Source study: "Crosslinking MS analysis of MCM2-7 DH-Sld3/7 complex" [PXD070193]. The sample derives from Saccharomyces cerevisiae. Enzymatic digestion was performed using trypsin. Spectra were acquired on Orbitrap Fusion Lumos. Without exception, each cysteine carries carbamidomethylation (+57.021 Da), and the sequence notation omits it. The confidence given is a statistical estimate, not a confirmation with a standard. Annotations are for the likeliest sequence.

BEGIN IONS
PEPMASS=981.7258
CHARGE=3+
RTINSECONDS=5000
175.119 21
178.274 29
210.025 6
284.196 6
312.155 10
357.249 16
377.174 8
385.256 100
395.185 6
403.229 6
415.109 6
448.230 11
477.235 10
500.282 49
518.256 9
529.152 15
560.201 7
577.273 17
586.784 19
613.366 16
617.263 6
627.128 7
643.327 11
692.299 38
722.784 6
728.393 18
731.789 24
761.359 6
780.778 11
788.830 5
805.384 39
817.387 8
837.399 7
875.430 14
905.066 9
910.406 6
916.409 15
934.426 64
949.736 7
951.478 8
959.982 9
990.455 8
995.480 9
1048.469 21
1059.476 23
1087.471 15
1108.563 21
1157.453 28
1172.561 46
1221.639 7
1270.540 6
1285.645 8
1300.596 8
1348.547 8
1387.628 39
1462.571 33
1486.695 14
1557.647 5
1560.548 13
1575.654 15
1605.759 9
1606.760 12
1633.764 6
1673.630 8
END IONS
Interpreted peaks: 175.119 is y1+ +R | 385.256 is y3+ +PL | 500.282 is y4+ +D | 613.366 is y5+ +I | 728.393 is y6+ +D | 875.430 is y7+ +M[+15.9949] | 990.455 is y8+ +D | 1157.453 is y9+ +S[+79.9663] | 1270.540 is y10+ +L | 448.230 is b3+ +RQY | 577.273 is b4+ +E | 692.299 is b5+ +D | 805.384 is b6+ +L | 934.426 is b7+ +E | 1048.469 is b8+ +N | 1560.548 is b12+ | 780.778 is b12++ | 1673.630 is b13+ +L | 1059.476 is y9-H3PO4+ | 1172.561 is y10-H3PO4+ | 586.784 is y10-H3PO4++ | 1285.645 is y11-H3PO4+ | 643.327 is y11-H3PO4++ | 916.409 is b7-H2O+ | 1462.571 is b12-H3PO4+ | 731.789 is b12-H3PO4++ | 1575.654 is b13-H3PO4+
Sequences that fit: {"RQYEDLENS[+79.9663]DDDLLS[+79.9663]DM[+15.9949]DIDPLR": "99%"}
Chemical formula: C114H181N31O54P2S; Calculated monoisotopic mass: 2942.1566 Da; Precursor mass error: -0.4 ppm; Explained intensity: 65%; Bond coverage: 16 of 22; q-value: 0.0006; Protein: DNA replication licensing factor MCM2 (MCM2, P29469); Species: Saccharomyces cerevisiae; Residues whose order the peaks leave open: R1-Y3, S9-D12, P21-L22